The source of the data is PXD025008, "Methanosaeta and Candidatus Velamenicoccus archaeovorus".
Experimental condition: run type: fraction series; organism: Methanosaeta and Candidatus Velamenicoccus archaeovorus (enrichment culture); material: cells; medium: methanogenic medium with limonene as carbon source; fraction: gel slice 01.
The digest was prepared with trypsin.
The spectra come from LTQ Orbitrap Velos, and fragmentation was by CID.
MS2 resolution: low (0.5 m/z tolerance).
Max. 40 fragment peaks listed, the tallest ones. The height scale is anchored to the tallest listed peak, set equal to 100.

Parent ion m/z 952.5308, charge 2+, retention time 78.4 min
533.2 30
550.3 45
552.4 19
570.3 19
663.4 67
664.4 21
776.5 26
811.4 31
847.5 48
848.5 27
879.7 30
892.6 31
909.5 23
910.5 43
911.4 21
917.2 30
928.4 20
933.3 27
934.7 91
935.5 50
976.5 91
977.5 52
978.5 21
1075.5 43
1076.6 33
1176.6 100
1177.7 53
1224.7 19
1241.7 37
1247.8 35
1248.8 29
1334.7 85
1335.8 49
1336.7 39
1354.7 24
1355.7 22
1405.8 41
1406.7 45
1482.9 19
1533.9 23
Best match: VGLTGAASATVEALIQQFK [confident, 99%]
Modifications: none
Share of listed intensity explained: 75%
Bonds covered: 12 of 18
Observed mass: 1903.047 Da
Annotation: 550.3 = y4; 552.4 = b7-18; 570.3 = b7; 663.4 = y5; 664.4 = y5+i; 776.5 = y6; 811.4 = b10-18; 847.5 = y7; 848.5 = y7+i; 910.5 = b11-18; 911.4 = b11-18+i; 928.4 = b11; 976.5 = y8; 977.5 = y8+i; 1075.5 = y9; 1076.6 = y9+i; 1176.6 = y10; 1177.7 = y10+i; 1241.7 = b14; 1247.8 = y11; 1248.8 = y11+i; 1334.7 = y12; 1335.8 = y12+i; 1354.7 = b15; 1355.7 = b15+i; 1405.8 = y13; 1406.7 = y13+i; 1482.9 = b16; 1533.9 = y15